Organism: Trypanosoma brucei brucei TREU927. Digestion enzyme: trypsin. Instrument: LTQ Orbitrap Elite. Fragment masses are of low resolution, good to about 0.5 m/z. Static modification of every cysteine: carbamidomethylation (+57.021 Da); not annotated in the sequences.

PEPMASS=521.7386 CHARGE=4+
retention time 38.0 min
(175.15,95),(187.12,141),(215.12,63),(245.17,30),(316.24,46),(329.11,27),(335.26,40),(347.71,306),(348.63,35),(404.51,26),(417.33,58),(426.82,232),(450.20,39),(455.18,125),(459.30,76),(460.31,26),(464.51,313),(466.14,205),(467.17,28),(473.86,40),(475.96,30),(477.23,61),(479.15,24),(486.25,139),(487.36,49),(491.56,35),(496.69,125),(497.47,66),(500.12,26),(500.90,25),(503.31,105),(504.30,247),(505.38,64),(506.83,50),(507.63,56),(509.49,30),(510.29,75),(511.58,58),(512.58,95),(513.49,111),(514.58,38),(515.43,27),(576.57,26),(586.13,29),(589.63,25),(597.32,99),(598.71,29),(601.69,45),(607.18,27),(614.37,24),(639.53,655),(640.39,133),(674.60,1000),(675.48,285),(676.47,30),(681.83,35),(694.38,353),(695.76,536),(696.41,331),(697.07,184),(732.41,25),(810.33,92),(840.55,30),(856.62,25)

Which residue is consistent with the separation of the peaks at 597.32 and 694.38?
Between the peaks lies a gap of 97.06, matching proline (P), for which the residue mass is 97.05.

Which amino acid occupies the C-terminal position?
It is arginine (R).

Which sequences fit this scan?
YGRFEEMHQVLPMMCR
Confidence: 99%

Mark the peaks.
175.15 -> y1, 335.26 -> y2, 347.71 -> y5++, 426.82 -> b10+++, 464.51 -> b11+++, 466.14 -> y3, 467.17 -> y3 13C, 496.69 -> b12+++, 597.32 -> y4, 639.53 -> b10++, 694.38 -> y5, 695.76 -> b11++, 810.33 -> b13++

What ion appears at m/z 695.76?
The peak at m/z 695.76 is b11++: the first 11 residues (YGRFEEMHQVL), charge 2+.

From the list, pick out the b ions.
b10, b11, b12 and b13.